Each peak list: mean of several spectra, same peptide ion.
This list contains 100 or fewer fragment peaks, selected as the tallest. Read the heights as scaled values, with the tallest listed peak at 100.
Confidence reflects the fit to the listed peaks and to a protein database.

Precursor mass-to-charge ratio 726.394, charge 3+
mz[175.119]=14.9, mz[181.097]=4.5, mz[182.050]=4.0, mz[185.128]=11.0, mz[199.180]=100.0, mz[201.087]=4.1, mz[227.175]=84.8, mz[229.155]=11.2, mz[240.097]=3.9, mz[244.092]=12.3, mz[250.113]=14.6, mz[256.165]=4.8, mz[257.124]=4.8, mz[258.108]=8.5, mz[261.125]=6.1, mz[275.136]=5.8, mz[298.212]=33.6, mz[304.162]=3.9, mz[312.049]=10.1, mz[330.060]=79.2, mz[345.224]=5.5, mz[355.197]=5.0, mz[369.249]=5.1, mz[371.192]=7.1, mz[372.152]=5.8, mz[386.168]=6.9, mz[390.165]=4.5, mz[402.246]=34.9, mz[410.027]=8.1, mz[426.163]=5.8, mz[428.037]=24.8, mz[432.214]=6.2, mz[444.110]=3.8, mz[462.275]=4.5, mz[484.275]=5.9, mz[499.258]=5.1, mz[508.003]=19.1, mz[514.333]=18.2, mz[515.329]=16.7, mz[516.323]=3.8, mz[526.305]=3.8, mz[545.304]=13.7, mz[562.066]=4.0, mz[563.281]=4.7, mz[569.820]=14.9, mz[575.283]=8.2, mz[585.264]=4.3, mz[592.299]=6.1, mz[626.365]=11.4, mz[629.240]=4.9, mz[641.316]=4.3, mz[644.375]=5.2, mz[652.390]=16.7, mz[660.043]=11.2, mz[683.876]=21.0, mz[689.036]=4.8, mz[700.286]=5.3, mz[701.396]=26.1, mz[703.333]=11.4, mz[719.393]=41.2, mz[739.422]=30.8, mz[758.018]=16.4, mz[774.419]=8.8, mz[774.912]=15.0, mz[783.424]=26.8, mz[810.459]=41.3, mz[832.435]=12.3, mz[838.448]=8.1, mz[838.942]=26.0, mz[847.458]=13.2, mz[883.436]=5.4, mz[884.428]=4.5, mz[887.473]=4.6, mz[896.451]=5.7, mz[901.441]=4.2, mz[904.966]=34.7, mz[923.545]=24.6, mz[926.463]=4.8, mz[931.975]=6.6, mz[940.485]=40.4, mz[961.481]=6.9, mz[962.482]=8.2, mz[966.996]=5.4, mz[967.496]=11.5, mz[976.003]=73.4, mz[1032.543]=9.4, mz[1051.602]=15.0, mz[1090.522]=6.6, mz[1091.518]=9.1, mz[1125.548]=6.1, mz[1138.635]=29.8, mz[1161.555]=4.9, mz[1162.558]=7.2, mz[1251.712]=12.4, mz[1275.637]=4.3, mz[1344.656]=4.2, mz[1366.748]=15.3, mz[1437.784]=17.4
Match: ILAADQQADLSQLASHIGGLR
Assignment confidence: very high
Modifications: none | Formula: C93H157N29O31 | Monoisotopic mass: 2176.1600 Da | Explained intensity: 67% | Cleavages seen: 19 of 20 | Protein match: Multifunctional Ser/Thr-tRNA deacylase ProXp-y (proXp-y, P64483) | Location: 70-90 | Species: Escherichia coli | Order not fixed by the main ion series: G19-L20
Fragment assignments:
ion	m/z
y1+	175.12
y3+	345.22
y4+	402.25
y5+	515.33
y6+	652.39
y7+	739.42
y8+	810.46
y9+	923.55
y9++	462.28
y10+	1051.60
y10++	526.31
y11+	1138.64
y11++	569.82
y12+	1251.71
y12++	626.37
y13+	1366.75
y13++	683.88
y14+	1437.78
y14++	719.39
y15++	783.42
y16++	847.46
y17++	904.97
y18++	940.49
y19++	976.00
y20++	1032.54
b2+	227.18
b3+	298.21
b4+	369.25
b5+	484.28
b9+	926.46
y15-H2O++	774.42
y15-NH3++	774.91
y16-H2O++	838.45
y16-NH3++	838.94
y17-NH3++	896.45
y18-NH3++	931.98
y19-H2O++	967.00
y19-NH3++	967.50
a2+	199.18
internal-LA	185.13
internal-DQ	244.09
internal-LAA	256.17
internal-QQ	257.12
internal-AAD	258.11
internal-LAAD	371.19
internal-DQQ	372.15
internal-AADQ	386.17

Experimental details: The analysed material came from Escherichia coli. Fragmentation by HCD.